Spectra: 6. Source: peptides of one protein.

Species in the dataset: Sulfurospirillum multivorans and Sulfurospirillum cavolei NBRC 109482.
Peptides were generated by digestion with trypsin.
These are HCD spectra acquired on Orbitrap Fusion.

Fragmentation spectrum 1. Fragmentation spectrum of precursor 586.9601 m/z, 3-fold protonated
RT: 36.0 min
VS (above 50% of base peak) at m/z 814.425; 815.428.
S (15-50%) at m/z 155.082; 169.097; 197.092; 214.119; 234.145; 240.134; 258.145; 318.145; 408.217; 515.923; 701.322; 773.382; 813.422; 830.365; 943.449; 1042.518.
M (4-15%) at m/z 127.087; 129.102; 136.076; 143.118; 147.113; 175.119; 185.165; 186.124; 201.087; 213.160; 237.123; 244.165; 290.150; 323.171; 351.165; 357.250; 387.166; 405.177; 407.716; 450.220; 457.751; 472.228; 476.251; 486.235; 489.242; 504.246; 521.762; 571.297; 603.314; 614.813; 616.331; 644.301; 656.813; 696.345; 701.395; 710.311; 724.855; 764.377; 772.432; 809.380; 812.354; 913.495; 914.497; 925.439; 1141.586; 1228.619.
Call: VNPGYSVVLEGH[Carbamidomethyl]TDSK
Assignment confidence: highly likely, 90%
Other contenders: none
Peak labels:
* 147.113 = y1
* 234.145 = y2
* 450.220 = y4
* 644.301 = y5
* 701.322 = y6
* 351.165 = y6++
* 830.365 = y7
* 943.449 = y8
* 472.228 = y8++
* 1042.518 = y9
* 521.762 = y9++
* 1141.586 = y10
* 571.297 = y10++
* 1228.619 = y11
* 614.813 = y11++
* 696.345 = y12++
* 724.855 = y13++
* 773.382 = y14++
* 515.923 = y14+++
* 214.119 = b2
* 129.102 = y1-H2O
* 812.354 = y7-H2O
* 925.439 = y8-H2O
* 764.377 = y14-H2O++
* 197.092 = b2-NH3
* 186.124 = a2
* 318.145 = internal PGY
* 405.177 = internal PGYS
* 504.246 = internal PGYSV
* 603.314 = internal PGYSVV
* 136.076 = imm Y

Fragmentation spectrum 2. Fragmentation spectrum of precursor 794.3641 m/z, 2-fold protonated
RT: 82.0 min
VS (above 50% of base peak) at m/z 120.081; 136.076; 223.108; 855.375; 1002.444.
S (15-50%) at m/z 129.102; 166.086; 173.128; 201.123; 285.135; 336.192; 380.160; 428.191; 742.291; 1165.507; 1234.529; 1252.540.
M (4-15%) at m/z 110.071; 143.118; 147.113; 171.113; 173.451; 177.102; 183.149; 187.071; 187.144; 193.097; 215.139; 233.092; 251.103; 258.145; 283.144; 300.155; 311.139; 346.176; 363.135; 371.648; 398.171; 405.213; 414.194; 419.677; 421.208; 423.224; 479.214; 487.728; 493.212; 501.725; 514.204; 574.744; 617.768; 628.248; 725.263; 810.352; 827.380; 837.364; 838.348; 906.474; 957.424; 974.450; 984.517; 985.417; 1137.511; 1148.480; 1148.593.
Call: FHGGDNNLFYSLGF
Assignment confidence: almost certain, 99%
Other contenders: none
Peak labels:
* 166.086 = y1
* 223.108 = y2
* 336.192 = y3
* 423.224 = y4
* 285.135 = b2
* 514.204 = b5
* 628.248 = b6
* 742.291 = b7
* 371.648 = b7++
* 855.375 = b8
* 428.191 = b8++
* 1002.444 = b9
* 501.725 = b9++
* 1165.507 = b10
* 1252.540 = b11
* 405.213 = y4-H2O
* 725.263 = b7-NH3
* 363.135 = b7-NH3++
* 837.364 = b8-H2O
* 838.348 = b8-NH3
* 419.677 = b8-NH3++
* 985.417 = b9-NH3
* 493.212 = b9-NH3++
* 1148.480 = b10-NH3
* 574.744 = b10-NH3++
* 1234.529 = b11-H2O
* 617.768 = b11-H2O++
* 827.380 = a8
* 974.450 = a9
* 1137.511 = a10
* 143.118 = internal LG-CO
* 171.113 = internal LG
* 173.128 = internal SL-CO
* 201.123 = internal SL
* 233.092 = internal YS-H2O
* 251.103 = internal YS
* 258.145 = internal SLG
* 283.144 = internal FY-CO
* 311.139 = internal FY
* 380.160 = internal FYS-H2O
* 398.171 = internal FYS
* 421.208 = internal YSLG
* 110.071 = imm H
* 120.081 = imm F
* 136.076 = imm Y

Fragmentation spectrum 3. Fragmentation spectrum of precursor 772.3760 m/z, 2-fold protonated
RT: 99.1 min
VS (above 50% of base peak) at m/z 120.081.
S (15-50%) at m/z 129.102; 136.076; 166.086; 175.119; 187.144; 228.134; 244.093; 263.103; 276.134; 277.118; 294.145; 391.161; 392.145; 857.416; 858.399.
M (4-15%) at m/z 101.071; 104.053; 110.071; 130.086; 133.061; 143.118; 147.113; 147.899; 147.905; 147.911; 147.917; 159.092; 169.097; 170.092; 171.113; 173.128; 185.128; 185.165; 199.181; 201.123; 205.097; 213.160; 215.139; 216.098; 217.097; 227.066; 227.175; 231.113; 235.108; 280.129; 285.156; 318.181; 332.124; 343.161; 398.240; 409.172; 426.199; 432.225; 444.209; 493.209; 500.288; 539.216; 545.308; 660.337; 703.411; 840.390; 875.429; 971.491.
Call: FGINLDNTIFDQF
Assignment confidence: almost certain, 99%
Other contenders: none
Peak labels:
* 166.086 = y1
* 294.145 = y2
* 409.172 = y3
* 205.097 = b2
* 318.181 = b3
* 432.225 = b4
* 545.308 = b5
* 660.337 = b6
* 875.429 = b8
* 276.134 = y2-H2O
* 277.118 = y2-NH3
* 391.161 = y3-H2O
* 392.145 = y3-NH3
* 539.216 = y4-NH3
* 857.416 = b8-H2O
* 858.399 = b8-NH3
* 971.491 = b9-NH3
* 285.156 = internal GIN
* 343.161 = internal NLD
* 398.240 = internal GINL
* 444.209 = internal LDNT
* 101.071 = imm Q
* 120.081 = imm F

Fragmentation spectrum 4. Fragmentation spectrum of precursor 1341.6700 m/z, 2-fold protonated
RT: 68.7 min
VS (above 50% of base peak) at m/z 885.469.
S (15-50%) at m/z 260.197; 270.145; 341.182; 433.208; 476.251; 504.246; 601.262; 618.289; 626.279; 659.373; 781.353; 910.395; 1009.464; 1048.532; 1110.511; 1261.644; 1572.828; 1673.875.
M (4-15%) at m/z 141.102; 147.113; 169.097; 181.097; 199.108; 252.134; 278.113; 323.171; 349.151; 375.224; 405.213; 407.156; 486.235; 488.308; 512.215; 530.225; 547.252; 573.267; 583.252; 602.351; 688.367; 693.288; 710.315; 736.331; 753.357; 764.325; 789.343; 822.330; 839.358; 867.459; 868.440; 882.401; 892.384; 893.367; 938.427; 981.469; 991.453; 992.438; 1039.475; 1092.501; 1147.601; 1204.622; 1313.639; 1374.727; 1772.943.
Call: APTAYNYEVTPTIGGVYPEGNLDLK
Assignment confidence: almost certain, 99%
Other contenders: none
Peak labels:
* 147.113 = y1
* 260.197 = y2
* 375.224 = y3
* 488.308 = y4
* 602.351 = y5
* 659.373 = y6
* 885.469 = y8
* 1048.532 = y9
* 1147.601 = y10
* 1204.622 = y11
* 1261.644 = y12
* 1374.727 = y13
* 1572.828 = y15
* 1673.875 = y16
* 1772.943 = y17
* 169.097 = b2
* 270.145 = b3
* 341.182 = b4
* 504.246 = b5
* 618.289 = b6
* 781.353 = b7
* 910.395 = b8
* 1009.464 = b9
* 1110.511 = b10
* 867.459 = y8-H2O
* 868.440 = y8-NH3
* 252.134 = b3-H2O
* 323.171 = b4-H2O
* 486.235 = b5-H2O
* 601.262 = b6-NH3
* 764.325 = b7-NH3
* 892.384 = b8-H2O
* 893.367 = b8-NH3
* 991.453 = b9-H2O
* 992.438 = b9-NH3
* 1092.501 = b10-H2O
* 141.102 = a2
* 476.251 = a5
* 753.357 = a7
* 882.401 = a8
* 981.469 = a9
* 181.097 = internal PT-H2O
* 199.108 = internal PT
* 278.113 = internal YN
* 349.151 = internal AYN
* 407.156 = internal NYE
* 433.208 = internal PTAY
* 512.215 = internal AYNY
* 547.252 = internal PTAYN
* 626.279 = internal PEGNLD
* 710.315 = internal PTAYNY

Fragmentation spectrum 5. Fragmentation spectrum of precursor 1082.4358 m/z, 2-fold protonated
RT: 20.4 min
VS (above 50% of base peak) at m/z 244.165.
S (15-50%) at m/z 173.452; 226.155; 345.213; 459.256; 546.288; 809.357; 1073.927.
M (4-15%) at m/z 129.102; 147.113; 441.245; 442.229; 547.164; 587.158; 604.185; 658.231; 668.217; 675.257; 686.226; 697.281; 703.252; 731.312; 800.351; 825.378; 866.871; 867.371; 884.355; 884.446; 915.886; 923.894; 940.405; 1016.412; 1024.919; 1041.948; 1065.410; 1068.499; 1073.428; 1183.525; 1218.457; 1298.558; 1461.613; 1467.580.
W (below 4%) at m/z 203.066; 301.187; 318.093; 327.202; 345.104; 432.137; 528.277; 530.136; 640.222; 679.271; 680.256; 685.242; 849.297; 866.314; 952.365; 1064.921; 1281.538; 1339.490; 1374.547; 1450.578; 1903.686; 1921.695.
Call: DSDNDGVYDDKDKC[Trioxidation]SNTPK
Assignment confidence: highly likely, 90%
Other contenders: none
Peak labels:
* 147.113 = y1
* 244.165 = y2
* 345.213 = y3
* 459.256 = y4
* 546.288 = y5
* 697.281 = y6
* 825.378 = y7
* 940.405 = y8
* 1068.499 = y9
* 1183.525 = y10
* 1298.558 = y11
* 1461.613 = y12
* 731.312 = y12++
* 809.357 = y14++
* 866.871 = y15++
* 923.894 = y16++
* 1024.919 = y18++
* 203.066 = b2
* 318.093 = b3
* 432.137 = b4
* 547.164 = b5
* 604.185 = b6
* 703.252 = b7
* 866.314 = b8
* 1339.490 = b12
* 1467.580 = b13
* 129.102 = y1-H2O
* 226.155 = y2-H2O
* 327.202 = y3-H2O
* 441.245 = y4-H2O
* 442.229 = y4-NH3
* 528.277 = y5-H2O
* 679.271 = y6-H2O
* 680.256 = y6-NH3
* 800.351 = y14-H2O++
* 1016.412 = y18-NH3++
* 530.136 = b5-NH3
* 587.158 = b6-NH3
* 685.242 = b7-H2O
* 686.226 = b7-NH3
* 849.297 = b8-NH3
* 1903.686 = b17-NH3
* 675.257 = a7
* 1073.428 = precursor-H2O++
* 1073.927 = precursor-NH3++
* 345.104 = internal DND
* 867.371 = y15++ 13C

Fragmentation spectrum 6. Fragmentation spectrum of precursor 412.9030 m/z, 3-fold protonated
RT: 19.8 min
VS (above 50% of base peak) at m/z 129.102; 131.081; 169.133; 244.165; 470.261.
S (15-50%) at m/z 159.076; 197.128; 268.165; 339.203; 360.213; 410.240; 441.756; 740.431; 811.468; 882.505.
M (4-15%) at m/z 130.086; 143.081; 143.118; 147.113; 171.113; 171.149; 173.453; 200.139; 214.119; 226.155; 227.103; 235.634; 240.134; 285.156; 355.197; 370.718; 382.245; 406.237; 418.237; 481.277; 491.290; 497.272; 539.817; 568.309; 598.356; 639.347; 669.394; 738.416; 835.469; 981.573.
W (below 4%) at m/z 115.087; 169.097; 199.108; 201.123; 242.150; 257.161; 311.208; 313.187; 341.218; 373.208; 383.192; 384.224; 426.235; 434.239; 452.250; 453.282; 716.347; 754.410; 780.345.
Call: SAPVAAAAKPEPK
Assignment confidence: almost certain, 99%
Other contenders: none
Peak labels:
* 147.113 = y1
* 244.165 = y2
* 373.208 = y3
* 470.261 = y4
* 235.634 = y4++
* 598.356 = y5
* 669.394 = y6
* 740.431 = y7
* 370.718 = y7++
* 811.468 = y8
* 406.237 = y8++
* 882.505 = y9
* 441.756 = y9++
* 981.573 = y10
* 491.290 = y10++
* 539.817 = y11++
* 360.213 = y11+++
* 159.076 = b2
* 355.197 = b4
* 426.235 = b5
* 497.272 = b6
* 568.309 = b7
* 639.347 = b8
* 384.224 = b9++
* 129.102 = y1-H2O
* 130.086 = y1-NH3
* 226.155 = y2-H2O
* 452.250 = y4-H2O
* 131.081 = a2
* 115.087 = internal AA-CO
* 143.081 = internal AA
* 143.118 = internal VA-CO
* 169.097 = internal AP
* 169.133 = internal PV-CO
* 171.113 = internal VA
* 197.128 = internal PV
* 199.108 = internal PE-CO
* 200.139 = internal AK
* 214.119 = internal AAA
* 227.103 = internal PE
* 242.150 = internal VAA
* 268.165 = internal APV
* 285.156 = internal AAAA
* 313.187 = internal VAAA
* 339.203 = internal APVA
* 410.240 = internal PVAAA
* 481.277 = internal PVAAAA

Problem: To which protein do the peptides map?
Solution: Outer membrane peptidoglycan-binding protein (SMUL_2633, A0AA86ANZ5, Sulfurospirillum multivorans).

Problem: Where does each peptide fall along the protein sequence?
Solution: APTAYNYEVTPTIGGVYPEGNLDLK (18-42), FGINLDNTIFDQF (51-63), FHGGDNNLFYSLGF (154-167), SAPVAAAAKPEPK (175-187), DSDNDGVYDDKDKCSNTPK (197-215), VNPGYSVVLEGHTDSK (258-273).

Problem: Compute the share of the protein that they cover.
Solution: The covered part amounts to 100 of 336 residues (30%).